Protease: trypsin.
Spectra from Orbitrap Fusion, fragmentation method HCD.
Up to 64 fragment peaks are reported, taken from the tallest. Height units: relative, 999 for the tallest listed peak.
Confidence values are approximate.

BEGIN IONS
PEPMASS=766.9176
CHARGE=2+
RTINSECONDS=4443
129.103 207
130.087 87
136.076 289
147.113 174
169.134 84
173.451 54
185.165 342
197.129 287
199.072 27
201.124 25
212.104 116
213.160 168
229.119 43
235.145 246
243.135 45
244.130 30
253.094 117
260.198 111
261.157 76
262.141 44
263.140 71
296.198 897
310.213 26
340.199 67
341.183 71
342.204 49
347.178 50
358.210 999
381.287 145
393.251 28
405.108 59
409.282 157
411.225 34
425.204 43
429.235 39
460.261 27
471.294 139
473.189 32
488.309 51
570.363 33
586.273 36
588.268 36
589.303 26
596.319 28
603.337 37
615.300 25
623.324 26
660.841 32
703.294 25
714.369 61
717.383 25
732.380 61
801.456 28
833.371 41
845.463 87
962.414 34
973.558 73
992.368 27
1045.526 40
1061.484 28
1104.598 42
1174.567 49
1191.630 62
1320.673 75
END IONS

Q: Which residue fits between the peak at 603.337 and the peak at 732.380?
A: Spacing 129.043 -> glutamate (E), residue mass 129.043.

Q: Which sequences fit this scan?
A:
1. VIESMKIEDEVIK - 99%

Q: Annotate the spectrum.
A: y1-H2O 129.103, y1-NH3 130.087, y1 147.113, a2 185.165, b2 213.160, y2 260.198, b3 342.204, internal-SMK 347.178, b4-H2O 411.225, b4 429.235, internal-SMKI 460.261, internal-EDEV 473.189, y4 488.309, y10++ 596.319, y5 603.337, y11++ 660.841, y6-H2O 714.369, y12++ 717.383, y6 732.380, b7 801.456, y7 845.463, y8 973.558, b9 1045.526, y9 1104.598, b10 1174.567, y10 1191.630, y11 1320.673